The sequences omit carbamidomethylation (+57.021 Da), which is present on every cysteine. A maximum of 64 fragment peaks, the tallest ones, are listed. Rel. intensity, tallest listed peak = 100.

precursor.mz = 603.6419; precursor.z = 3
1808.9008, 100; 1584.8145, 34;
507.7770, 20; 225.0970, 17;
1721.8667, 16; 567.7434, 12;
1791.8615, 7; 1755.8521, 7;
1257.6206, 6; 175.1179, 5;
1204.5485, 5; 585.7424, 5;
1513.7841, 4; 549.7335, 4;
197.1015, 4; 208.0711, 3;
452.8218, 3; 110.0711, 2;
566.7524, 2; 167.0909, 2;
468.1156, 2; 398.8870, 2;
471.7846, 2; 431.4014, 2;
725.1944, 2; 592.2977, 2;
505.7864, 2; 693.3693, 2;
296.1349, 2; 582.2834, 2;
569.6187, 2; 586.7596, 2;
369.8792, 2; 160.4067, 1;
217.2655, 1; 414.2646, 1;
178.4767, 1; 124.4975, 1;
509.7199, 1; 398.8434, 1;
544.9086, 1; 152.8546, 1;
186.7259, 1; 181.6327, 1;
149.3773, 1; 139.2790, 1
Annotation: 175.12: y1, 507.78: y8++, 1257.62: y10, 693.37: y11++, 1513.78: y12, 1584.81: y13, 1721.87: y14, 225.10: b2, 296.13: b3, 197.10: a2, 1808.90: p, 110.07: H immonium
Sequence: SHAQKNENARQQLER
Certainty: 0.99
PTMs: none
Molecular formula: C72H121N29O26
Monoisotopic mass: 1807.9038 Da
Error: +0.1 ppm
Share of listed intensity explained: 71%
Backbone bonds with an ion: 7 of 14
Protein match: Myosin-9 (MYH9, P35579)
Position in protein: 1771-1785
Organism: Homo sapiens
Residues whose order the peaks leave open: N6-E7, N8-E14

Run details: The biological source of the sample is Homo sapiens. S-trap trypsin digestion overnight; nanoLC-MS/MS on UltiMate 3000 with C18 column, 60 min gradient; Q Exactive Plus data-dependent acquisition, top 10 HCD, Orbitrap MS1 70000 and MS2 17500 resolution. Cleaved with trypsin. The software merged each recognised isotope cluster into one peak at charge 1.